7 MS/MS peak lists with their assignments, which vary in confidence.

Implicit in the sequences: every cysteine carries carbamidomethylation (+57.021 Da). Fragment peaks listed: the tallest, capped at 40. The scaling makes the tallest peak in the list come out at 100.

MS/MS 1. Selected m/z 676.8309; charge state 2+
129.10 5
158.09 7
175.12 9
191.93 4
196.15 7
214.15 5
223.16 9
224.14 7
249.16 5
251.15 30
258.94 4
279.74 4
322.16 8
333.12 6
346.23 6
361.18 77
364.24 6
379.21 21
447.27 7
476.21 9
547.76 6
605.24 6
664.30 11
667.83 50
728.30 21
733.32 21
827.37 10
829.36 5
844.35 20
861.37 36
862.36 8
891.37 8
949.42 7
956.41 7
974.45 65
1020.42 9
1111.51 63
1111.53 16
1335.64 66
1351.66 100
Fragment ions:
y1 +R	175.12
y3 +GE	361.18
y4 +N[+0.9840]	476.21
y6 +QE	733.32
y7 +Q	861.37
y8 +L	974.45
y9 +H	1111.51
b3 +QLH	379.21
y1-NH3	158.09
y7-NH3	844.35
b2-H2O	224.14
a2	214.15
precursor-H2O(2+)	667.83
int(LH-CO)	223.16
int(LH)	251.15
int(LHL)	364.24
Ranked matches:
  QLHLQQEN[+0.9840]GER, probability 99%

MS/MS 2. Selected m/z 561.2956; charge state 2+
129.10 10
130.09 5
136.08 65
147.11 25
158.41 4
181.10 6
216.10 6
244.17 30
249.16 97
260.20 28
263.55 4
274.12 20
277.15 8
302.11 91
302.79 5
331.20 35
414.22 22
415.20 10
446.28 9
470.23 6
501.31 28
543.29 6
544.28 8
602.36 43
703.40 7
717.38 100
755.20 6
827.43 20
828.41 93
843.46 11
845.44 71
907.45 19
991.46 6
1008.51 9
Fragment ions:
y1 +K	147.11
y2 +P	244.17
y3 +S	331.20
y5 +GI	501.31
y6 +T	602.36
y7 +N[+0.9840]	717.38
y8 +Q	845.44
y9 +Y	1008.51
b2 +LY	277.15
y1-H2O	129.10
y1-NH3	130.09
y8-H2O	827.43
y8-NH3	828.41
y8-H2O(2+)	414.22
a2	249.16
immonium Y	136.08
Ranked matches:
  LYQN[+0.9840]TGISPK, probability 99%

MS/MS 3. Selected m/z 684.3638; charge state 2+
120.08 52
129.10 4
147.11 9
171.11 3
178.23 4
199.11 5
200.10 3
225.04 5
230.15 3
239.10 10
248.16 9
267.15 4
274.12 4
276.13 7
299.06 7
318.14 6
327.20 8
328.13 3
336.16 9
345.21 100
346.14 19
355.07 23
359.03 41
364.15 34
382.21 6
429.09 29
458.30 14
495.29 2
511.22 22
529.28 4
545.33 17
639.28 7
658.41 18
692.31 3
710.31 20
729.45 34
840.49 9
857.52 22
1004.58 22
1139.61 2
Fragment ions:
y1 +K	147.11
y2 +T	248.16
y3 +P	345.21
y4 +I	458.30
y5 +S	545.33
y6 +L	658.41
y7 +A	729.45
y8 +Q	857.52
y9 +F	1004.58
b3 +[+27.9949]-TSF	364.15
b4 +F	511.22
b5 +Q	639.28
b6 +A	710.31
y1-H2O	129.10
y2-H2O	230.15
y3-H2O	327.20
y8-NH3	840.49
b3-H2O	346.14
b6-H2O	692.31
a3	336.16
int(PT-CO)	171.11
int(PT)	199.11
int(QA)	200.10
int(FQ)	276.13
immonium F	120.08
Ranked matches:
  [+27.9949]-TSFFQALSIPTK, probability 90%

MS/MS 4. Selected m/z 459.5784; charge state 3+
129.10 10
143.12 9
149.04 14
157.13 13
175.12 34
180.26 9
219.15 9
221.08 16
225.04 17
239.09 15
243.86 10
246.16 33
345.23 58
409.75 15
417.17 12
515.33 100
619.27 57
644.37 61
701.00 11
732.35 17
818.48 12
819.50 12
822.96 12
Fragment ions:
y1 +R	175.12
y2 +A	246.16
y3 +V	345.23
y5 +GL	515.33
y6 +E	644.37
b5	619.27
b6 +L	732.35
Ranked matches:
  M[+15.9949]SRPMLEGLVAR picked at isotope +1, probability 55%
  MSRPM[+15.9949]LEGLVAR picked at isotope +1, probability 35%
The peaks do not settle the modification site.

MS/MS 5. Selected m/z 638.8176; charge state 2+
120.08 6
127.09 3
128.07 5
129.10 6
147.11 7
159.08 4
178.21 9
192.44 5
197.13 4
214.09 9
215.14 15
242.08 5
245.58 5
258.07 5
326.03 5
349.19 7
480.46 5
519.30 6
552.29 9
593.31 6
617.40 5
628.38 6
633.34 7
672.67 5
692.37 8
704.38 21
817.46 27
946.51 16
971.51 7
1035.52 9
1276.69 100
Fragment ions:
y1 +K	147.11
y3 +MA	349.19
y5 +AV	519.30
y6 +N	633.34
y7 +A	704.38
y8 +I	817.46
y9 +E	946.51
y1-H2O	129.10
b3-H2O	242.08
Ranked matches:
  N[+0.9840]GSAEIANAVMAK, probability 90%

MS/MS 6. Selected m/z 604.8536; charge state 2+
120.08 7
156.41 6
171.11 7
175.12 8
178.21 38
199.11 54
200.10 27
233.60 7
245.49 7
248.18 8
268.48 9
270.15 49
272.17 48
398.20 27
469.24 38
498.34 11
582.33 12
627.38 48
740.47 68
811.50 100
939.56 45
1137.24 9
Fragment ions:
y1 +R	175.12
y2 +P	272.17
y4 +II	498.34
y5 +E	627.38
y6 +L	740.47
y7 +A	811.50
y8 +Q	939.56
b2 +[+27.9949]-AV	199.11
b3 +A	270.15
b4 +Q	398.20
b5 +A	469.24
b6 +L	582.33
a2	171.11
int(AQ)	200.10
Ranked matches:
  [+27.9949]-AVAQALEIIPR, probability 90%

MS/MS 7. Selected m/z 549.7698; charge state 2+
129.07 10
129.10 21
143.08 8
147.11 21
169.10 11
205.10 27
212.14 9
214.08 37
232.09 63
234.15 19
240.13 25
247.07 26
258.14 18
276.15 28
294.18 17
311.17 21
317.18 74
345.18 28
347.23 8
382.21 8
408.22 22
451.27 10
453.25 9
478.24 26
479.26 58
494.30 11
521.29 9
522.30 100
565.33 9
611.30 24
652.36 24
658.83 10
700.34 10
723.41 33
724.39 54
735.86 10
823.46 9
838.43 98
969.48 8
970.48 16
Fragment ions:
y1 +K	147.11
y2 +S	234.15
y3 +I	347.23
y4 +F	494.30
y5 +A	565.33
y6 +S	652.36
y7 +A	723.41
y8 +D	838.43
y9 +M	969.48
b2 +GA	129.07
y1-H2O	129.10
y9 M+1	970.48
Ranked matches:
  GAMDASAFISK picked at isotope +1, probability 99%

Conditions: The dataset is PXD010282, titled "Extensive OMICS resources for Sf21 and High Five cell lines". Organisms in this study: Spodoptera frugiperda and Trichoplusia ni. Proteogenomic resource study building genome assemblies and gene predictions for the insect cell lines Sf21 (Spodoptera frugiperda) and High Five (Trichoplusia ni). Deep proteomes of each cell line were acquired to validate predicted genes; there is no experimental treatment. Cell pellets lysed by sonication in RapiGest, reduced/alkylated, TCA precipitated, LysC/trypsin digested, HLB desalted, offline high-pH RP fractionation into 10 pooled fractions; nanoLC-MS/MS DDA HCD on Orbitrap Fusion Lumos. Proteolysis was carried out with trypsin. Where isotope peaks gave a fragment's charge, it was converted to its singly charged m/z.